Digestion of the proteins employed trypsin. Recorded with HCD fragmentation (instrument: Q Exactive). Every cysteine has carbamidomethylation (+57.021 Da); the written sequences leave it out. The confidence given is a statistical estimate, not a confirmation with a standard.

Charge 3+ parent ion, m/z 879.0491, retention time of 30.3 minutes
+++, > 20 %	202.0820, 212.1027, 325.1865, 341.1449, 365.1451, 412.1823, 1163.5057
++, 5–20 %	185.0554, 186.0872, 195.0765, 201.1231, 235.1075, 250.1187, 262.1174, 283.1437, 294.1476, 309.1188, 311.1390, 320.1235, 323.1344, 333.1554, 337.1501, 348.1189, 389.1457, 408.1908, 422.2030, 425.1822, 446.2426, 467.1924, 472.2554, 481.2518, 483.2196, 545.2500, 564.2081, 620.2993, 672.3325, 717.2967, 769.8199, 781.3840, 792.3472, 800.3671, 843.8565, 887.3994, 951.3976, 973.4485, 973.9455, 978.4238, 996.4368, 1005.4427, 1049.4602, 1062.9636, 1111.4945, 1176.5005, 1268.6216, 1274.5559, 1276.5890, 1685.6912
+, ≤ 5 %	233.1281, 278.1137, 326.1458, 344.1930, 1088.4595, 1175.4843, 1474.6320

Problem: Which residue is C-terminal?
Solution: Lysine, written K.

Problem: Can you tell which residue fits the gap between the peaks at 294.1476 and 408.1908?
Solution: Gap 114.0432: asparagine (N), residue mass 114.0429.

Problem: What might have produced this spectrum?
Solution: SNYFNPNLFAEYSHSFGDHNM[+15.9949]K
ID confidence: confident, 99%

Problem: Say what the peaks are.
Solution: y2 (294.15), y3 (408.19), y4 (545.25), y6 (717.30), y8 (951.40), y9 (1088.46), y10 (1175.48), y13++ (769.82), y14 (1685.69), y17++ (1005.44), y21++ (1274.56), b2 (202.08), b3 (365.15), y3-CH4SO (344.19), y4-CH4SO (481.25), y7-CH4SO (800.37), y8-CH4SO (887.40), y8-H2O++ (467.19), y10-CH4SO (1111.49), y13-CH4SO (1474.63), y17-CH4SO++ (973.45), y17-H2O++ (996.44), b2-NH3 (185.06), b3-NH3 (348.12), a3 (337.15), internal FGD (320.12), internal PNL (325.19), internal NPN (326.15), internal NYF (425.18), internal NLFA (446.24), internal PNLF (472.26), internal PNLFAE (672.33), y17-CH4SO++ isotope (973.95)

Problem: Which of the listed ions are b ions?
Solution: b2 and b3.